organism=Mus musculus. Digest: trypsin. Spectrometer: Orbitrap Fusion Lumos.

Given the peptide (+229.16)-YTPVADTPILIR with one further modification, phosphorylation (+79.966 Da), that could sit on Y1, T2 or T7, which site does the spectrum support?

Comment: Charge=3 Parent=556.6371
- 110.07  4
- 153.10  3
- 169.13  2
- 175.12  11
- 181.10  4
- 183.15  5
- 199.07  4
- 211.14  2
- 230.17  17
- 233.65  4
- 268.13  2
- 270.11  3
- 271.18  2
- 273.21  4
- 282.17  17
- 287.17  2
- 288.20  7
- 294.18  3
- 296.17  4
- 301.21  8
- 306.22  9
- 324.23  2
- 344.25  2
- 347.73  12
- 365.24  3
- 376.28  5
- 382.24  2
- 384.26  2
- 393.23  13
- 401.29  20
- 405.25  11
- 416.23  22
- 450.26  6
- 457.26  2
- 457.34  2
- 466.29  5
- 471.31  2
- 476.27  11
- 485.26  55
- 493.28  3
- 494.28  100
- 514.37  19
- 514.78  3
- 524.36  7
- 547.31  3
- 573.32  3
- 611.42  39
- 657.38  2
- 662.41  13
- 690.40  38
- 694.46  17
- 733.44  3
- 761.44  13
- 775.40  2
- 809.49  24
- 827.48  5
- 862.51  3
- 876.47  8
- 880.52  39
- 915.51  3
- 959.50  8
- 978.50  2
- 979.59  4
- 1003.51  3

Answer: T7 ((+229.16)-YTPVADT(+79.97)PILIR). b2 at 494.28, b4 at 690.40 and b5 at 761.44 can be matched with the modification on T7, but not with it on T2. The site that agrees with b1 at 393.23, b2 at 494.28 and b4 at 690.40 is T7 and not Y1.

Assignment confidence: 0.99
Labelled peaks:
175.12 y1 +R
288.20 y2 +I
401.29 y3 +L
514.37 y4 +I
611.42 y5 +P
306.22 y5++
978.50 y8 +ADT(+79.97)
393.23 b1 +(+229.16)-Y
494.28 b2 +T
690.40 b4 +PV
761.44 b5 +A
876.47 b6 +D
271.18 y2-NH3
384.26 y3-NH3
694.46 y6-H3PO4
347.73 y6-H3PO4++
809.49 y7-H3PO4
405.25 y7-H3PO4++
880.52 y8-H3PO4
979.59 y9-H3PO4
476.27 b2-H2O
573.32 b3-H2O
959.50 b7-H3PO4
365.24 a1
466.29 a2
662.41 a4
733.44 a5
183.15 internal-PI-CO
211.14 internal-PI
324.23 internal-PIL
230.17 tag ion